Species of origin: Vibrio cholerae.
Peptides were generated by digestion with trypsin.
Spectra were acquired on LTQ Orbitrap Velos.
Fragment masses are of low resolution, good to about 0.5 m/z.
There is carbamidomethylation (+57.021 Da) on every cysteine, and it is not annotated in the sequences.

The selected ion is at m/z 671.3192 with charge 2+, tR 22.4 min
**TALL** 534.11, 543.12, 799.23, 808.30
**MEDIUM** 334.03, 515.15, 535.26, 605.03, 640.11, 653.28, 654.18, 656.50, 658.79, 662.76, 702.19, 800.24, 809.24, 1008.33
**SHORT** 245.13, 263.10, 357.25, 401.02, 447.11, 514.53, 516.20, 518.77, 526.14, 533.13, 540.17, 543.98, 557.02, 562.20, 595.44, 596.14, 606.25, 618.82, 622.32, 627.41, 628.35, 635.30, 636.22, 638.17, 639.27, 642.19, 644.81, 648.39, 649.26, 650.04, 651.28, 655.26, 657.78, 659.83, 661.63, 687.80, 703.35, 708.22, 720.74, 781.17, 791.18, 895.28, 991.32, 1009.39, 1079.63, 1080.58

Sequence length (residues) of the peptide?
A total of 12 residues.

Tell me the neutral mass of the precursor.
1340.624 Da, which is the difference m/z − 1.00728 multiplied by 2.

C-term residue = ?
Aspartate, written D.

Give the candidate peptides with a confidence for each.
LENWPPASIAED [99%]

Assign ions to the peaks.
y2+ +ED	263.10
y3+ +A	334.03
y4+ +I	447.11
y5+ +S	534.11
y6+ +A	605.03
y7+ +P	702.19
y8+ +P	799.23
b4+	543.12
b5+ +P	640.11
b7+ +PA	808.30
b8+ +S	895.28
b9+ +I	1008.33
y8-H2O+	781.17
b4-NH3+	526.14
b5-H2O+	622.32
b7-NH3+	791.18
b9-NH3+	991.32
a4+	515.15
y5+ M+1	535.26
b4+ M+1	543.98
y7+ M+1	703.35
y8+ M+1	800.24
b7+ M+1	809.24
b9+ M+1	1009.39

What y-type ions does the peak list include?
y2, y3, y4, y5, y6, y7 and y8.

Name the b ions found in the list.
b4, b5, b7, b8 and b9.